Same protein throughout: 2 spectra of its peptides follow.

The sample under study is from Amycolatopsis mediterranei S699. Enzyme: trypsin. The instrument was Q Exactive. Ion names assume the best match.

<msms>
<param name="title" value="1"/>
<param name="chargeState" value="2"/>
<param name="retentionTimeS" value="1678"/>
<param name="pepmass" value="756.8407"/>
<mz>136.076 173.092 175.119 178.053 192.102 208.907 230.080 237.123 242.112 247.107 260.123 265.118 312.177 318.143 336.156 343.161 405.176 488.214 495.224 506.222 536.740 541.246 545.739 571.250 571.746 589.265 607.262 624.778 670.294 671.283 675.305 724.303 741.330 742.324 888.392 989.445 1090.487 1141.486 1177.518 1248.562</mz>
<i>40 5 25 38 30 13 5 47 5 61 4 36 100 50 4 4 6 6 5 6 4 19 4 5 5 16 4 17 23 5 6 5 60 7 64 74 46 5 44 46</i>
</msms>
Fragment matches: 175.119: y1, 312.177: y2, 541.246: y4, 670.294: y5, 741.330: y6, 888.392: y7, 989.445: y8, 495.224: y8^2, 1090.487: y9, 1177.518: y10, 589.265: y10^2, 1248.562: y11, 624.778: y11^2, 675.305: y12^2, 265.118: b2, 336.156: b3, 724.303: y6-NH3, 536.740: y9-H2O^2, 247.107: b2-H2O, 318.143: b3-H2O, 405.176: b4-H2O, 506.222: b5-H2O, 237.123: a2, 173.092: internal TA, 242.112: internal TAS-H2O, 260.123: internal TAS, 136.076: immonium Y
Peptide matches:
- YTASTTFAENDHR [99%]

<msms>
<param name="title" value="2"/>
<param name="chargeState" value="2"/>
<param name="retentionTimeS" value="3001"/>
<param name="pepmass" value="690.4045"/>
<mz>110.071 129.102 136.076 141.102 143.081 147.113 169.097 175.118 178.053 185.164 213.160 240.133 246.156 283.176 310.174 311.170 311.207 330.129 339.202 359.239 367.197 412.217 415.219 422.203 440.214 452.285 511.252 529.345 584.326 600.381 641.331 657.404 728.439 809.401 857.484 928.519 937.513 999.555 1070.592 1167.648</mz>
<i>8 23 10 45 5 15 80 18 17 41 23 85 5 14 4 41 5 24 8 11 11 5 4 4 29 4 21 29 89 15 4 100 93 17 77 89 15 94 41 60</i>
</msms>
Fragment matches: 175.118: y1, 246.156: y2, 359.239: y3, 529.345: y5, 600.381: y6, 657.404: y7, 728.439: y8, 857.484: y9, 928.519: y10, 999.555: y11, 1070.592: y12, 1167.648: y13, 584.326: y13^2, 213.160: b2, 452.285: b5, 185.164: a2, 141.102: internal PA-CO, 143.081: internal AA, 169.097: internal PA, 240.133: internal PAA, 311.170: internal PAAA, 440.214: internal PAAAE, 511.252: internal PAAAEA
Peptide matches:
- VLPAAAEAGAGIIAR [99%]

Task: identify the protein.
Oxidoreductase (RAM_01445, A0A9R0U5Q6).

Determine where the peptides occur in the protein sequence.
VLPAAAEAGAGIIAR (184-198), YTASTTFAENDHR (210-222).

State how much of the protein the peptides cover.
Sequence coverage is 9% (28 of 325 residues).